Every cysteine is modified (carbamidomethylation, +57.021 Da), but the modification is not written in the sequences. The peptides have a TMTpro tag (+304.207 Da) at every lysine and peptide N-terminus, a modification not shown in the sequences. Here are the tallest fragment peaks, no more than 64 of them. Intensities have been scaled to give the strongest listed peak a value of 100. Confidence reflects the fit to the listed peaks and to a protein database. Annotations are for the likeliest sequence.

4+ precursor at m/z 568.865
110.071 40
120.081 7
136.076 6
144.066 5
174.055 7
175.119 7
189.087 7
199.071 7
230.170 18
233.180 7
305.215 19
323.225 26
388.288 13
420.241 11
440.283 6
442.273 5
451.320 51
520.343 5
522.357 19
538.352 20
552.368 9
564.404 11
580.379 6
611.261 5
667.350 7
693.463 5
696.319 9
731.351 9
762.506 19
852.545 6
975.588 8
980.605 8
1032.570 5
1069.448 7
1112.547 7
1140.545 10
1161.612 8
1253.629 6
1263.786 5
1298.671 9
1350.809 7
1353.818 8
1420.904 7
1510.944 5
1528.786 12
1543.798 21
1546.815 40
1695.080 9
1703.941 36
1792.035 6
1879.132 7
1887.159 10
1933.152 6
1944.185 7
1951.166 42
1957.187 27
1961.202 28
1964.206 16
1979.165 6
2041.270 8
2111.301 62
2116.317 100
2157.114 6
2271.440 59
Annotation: 305.215 = cleaved tag; 420.241 = b1; 451.320 = y1; 552.368 = y2; 762.506 = y4; 852.545 = b2; 1420.904 = y7; 1510.944 = b5
Rank 1: DKPEKPLTK, fairly confident
Mods: only the fixed ones | Monoisotopic mass: 2271.4308 Da | Intensity explained: 13% | Protein's organism: Rattus norvegicus | Order not shown by the fragments: P3-K5, P6-L7

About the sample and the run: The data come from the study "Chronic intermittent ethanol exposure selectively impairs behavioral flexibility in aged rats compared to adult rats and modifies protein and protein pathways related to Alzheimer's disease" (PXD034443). Sample origin: Rattus norvegicus. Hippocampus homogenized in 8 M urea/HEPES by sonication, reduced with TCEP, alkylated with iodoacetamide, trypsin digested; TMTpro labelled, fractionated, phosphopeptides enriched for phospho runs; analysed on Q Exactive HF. Sample details: material: hippocampus; time: young adult (8 weeks old at start); tmt mix: ethanol gavage and water gavage rats; fraction: 12. Digestion protease: trypsin. Data acquired on Q Exactive HF.